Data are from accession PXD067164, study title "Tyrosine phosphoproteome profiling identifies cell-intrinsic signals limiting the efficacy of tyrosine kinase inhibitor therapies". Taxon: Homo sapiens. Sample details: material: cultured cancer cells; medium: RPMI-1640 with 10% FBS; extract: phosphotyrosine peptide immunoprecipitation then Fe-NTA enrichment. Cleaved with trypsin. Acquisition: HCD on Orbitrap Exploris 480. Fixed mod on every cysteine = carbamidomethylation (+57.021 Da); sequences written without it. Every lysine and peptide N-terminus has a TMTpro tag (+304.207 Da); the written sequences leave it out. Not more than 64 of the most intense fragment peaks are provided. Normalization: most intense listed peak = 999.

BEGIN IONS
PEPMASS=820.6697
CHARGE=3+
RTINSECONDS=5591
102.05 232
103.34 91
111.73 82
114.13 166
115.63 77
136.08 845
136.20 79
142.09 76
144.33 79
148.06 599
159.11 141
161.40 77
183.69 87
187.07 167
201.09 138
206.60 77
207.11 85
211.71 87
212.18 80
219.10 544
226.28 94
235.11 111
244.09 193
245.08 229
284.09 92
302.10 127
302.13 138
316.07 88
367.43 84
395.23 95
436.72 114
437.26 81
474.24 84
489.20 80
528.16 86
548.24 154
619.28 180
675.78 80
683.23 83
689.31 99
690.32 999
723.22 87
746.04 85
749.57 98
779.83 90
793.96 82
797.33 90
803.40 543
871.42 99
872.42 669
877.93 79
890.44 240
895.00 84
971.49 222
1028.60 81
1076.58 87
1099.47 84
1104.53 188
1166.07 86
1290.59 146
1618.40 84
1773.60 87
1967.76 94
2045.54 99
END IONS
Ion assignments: E immonium at 102.05; Y immonium at 136.08; y1 at 148.06; internal GE at 187.07; y2-H2O at 201.09; internal YA-CO at 207.11; y2 at 219.10; internal YA at 235.11; internal EN at 244.09; internal ED at 245.08; internal DGE-H2O at 284.09; internal DGE at 302.10; internal SVD at 302.13; b1 at 548.24; b2 at 619.28; b3 at 690.32; b4 at 803.40; b5-H2O at 872.42; b5 at 890.44; b6-H2O at 971.49; b7 at 1104.53; b9 at 1290.59
Putative peptide: Y[Phospho]AALSVDGEDENEGEDYAE
Match probability: 0.99
Not ruled out: none in contention
Mods: phosphorylation on Y1
Monoisotopic mass: 2458.9862 Da
Precursor mass error: +0.4 ppm
Share of listed intensity explained: 65%
Measured neutral mass: 2458.987 Da